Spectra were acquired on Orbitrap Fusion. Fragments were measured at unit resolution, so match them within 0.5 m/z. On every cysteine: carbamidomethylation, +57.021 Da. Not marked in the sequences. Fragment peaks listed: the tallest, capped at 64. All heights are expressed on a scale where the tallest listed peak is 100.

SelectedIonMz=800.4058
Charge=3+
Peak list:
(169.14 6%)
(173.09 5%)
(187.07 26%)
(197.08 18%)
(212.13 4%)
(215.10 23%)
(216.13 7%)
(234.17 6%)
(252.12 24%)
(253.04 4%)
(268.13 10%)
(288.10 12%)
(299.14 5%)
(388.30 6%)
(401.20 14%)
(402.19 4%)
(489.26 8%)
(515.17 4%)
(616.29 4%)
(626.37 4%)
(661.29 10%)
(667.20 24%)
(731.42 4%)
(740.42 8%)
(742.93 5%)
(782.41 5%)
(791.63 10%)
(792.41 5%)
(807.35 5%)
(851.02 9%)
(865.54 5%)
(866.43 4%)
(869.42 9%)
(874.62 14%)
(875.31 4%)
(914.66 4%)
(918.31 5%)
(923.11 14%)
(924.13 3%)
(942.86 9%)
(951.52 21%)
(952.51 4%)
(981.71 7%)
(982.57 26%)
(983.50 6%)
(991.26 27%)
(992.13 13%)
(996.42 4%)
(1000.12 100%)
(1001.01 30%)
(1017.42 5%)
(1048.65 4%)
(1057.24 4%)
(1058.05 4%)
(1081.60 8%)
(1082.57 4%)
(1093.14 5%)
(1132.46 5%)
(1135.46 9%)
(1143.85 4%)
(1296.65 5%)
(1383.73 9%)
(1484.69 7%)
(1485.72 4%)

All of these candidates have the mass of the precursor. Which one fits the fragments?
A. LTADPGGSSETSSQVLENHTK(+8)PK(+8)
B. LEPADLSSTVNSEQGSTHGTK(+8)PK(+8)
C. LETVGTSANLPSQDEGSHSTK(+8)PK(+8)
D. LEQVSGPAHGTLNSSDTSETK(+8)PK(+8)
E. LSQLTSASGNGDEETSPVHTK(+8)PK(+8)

A, LTADPGGSSETSSQVLENHTK(+8)PK(+8).

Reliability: 99%
What each peak is: 187.07 = a2, 197.08 = b2-18, 215.10 = b2, 234.17 = y2-18, 252.12 = y2, 268.13 = b3-18, 388.30 = y3, 401.20 = b4, 402.19 = b4 M+1, 489.26 = y4, 626.37 = y5, 661.29 = y19-18^3 or y19-17^3, 667.20 = y19^3, 740.42 = y6, 742.93 = y13^2, 807.35 = y14^2, 851.02 = y15^2, 869.42 = y7, 923.11 = y17^2, 951.52 = y18^2, 982.57 = y8, 983.50 = y8 M+1, 1000.12 = y19^2, 1048.65 = y20-18^2, 1081.60 = y9, 1082.57 = y9 M+1, 1093.14 = y21^2, 1296.65 = y11, 1383.73 = y12, 1484.69 = y13, 1485.72 = y13 M+1